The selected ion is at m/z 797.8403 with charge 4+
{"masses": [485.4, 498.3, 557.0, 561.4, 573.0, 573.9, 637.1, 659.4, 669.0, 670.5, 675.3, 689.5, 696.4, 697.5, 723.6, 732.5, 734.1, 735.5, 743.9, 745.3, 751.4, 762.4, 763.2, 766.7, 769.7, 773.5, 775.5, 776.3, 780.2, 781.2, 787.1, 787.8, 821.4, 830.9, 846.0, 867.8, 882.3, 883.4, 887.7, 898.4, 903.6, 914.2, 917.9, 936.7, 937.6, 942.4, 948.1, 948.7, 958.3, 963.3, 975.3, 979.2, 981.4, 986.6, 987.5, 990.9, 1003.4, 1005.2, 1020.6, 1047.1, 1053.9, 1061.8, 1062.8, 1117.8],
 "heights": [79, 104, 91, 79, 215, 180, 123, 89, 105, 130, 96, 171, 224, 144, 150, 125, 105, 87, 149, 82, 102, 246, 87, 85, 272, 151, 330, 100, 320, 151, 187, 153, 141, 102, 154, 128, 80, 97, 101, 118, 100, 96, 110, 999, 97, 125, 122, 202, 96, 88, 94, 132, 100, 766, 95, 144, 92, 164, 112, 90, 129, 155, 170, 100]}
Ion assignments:
ion	m/z
y17++	936.7
b25+++	986.6
y18++	1005.2
y14++	787.8
b7	883.4
b10++	659.4
Rank 1: C(+57.02)EH(+57.02)SQALHC(+57.02)HPEAC(+57.02)GPDATC(+57.02)VNRPDGR
ID confidence: unlikely
Competing matches: (+57.02)-C(+57.02)EHSQALHC(+57.02)HPEAC(+57.02)GPDATC(+57.02)VNRPDGR, unlikely; C(+57.02)E(+57.02)HSQALHC(+57.02)HPEAC(+57.02)GPDATC(+57.02)VNRPDGR, unlikely
Positional isomers that this scan does not fully resolve.
Precursor neutral mass: 3187.332 Da

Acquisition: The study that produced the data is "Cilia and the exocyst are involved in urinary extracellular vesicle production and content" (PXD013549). The material is from Canis lupus familiaris. Recorded for this sample: strain: MDCK; material: extracellular vesicles from conditioned medium; medium: MEM with 5% exosome-depleted FBS; extract: ultracentrifugation pellet, tryptic digest. Protein cleavage by trypsin. Spectra were acquired on LTQ Orbitrap Elite. The fragment scans are low resolution (about ±0.5 m/z).